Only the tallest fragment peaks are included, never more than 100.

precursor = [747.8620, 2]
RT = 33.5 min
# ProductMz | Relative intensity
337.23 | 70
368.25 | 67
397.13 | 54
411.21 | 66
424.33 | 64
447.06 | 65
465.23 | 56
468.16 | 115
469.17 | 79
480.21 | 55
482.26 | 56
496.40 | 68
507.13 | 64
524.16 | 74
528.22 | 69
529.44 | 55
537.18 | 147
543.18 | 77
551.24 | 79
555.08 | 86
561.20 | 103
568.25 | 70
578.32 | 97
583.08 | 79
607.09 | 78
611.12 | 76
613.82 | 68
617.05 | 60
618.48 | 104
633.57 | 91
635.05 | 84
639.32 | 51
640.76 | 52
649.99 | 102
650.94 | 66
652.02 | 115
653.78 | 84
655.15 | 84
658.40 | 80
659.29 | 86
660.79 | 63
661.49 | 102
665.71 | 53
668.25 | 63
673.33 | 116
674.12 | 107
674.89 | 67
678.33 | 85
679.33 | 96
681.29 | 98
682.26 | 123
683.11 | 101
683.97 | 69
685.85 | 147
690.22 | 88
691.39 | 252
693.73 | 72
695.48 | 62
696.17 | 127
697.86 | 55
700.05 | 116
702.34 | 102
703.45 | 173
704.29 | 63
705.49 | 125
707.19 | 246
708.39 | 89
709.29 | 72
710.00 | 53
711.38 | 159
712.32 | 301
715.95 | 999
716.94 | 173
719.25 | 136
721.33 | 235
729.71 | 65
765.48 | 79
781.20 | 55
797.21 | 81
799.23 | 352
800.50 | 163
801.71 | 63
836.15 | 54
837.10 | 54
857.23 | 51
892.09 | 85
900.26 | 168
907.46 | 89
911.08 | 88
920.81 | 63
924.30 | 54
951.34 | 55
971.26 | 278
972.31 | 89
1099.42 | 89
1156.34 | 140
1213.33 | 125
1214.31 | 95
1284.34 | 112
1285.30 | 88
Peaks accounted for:
ion	m/z
y4	468.16
y5 +S	555.08
y7 +PM[Oxidation]	799.23
y8 +T	900.26
y9 +A	971.26
y10 +Q	1099.42
y11 +G	1156.34
y12 +G	1213.33
y12²⁺	607.09
y13 +A	1284.34
y14²⁺ +P	691.39
b6	524.16
b8 +AT	696.17
y7-H2O	781.20
b6-NH3	507.13
a8	668.25
y9 isotope	972.31
y12 isotope	1214.31
y13 isotope	1285.30
Assignment: LPAGGQATPM[Oxidation]SYTGK, probability 99%
Molecular formula: C64H103N17O22S; Monoisotopic mass: 1493.7184 Da; Mass error: -6.0 ppm; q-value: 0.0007; Taxon: Pseudomonas putida; Stretches of unproven order: P9-M10, Y12-K15

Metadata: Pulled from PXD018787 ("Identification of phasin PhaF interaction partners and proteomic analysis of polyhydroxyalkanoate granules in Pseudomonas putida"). Source species: Pseudomonas putida KT2440. Sample details: strain: KT2440; material: PHA granules; medium: M63 nitrogen-limited minimal medium with 15 mM sodium octanoate; time: 24 hours; extract: glycerol gradient granule isolation. Proteolytic enzyme: trypsin. Fragment spectra were generated by CID and measured on LTQ Orbitrap Velos. Low-resolution MS/MS; allow 0.5 m/z on fragment masses.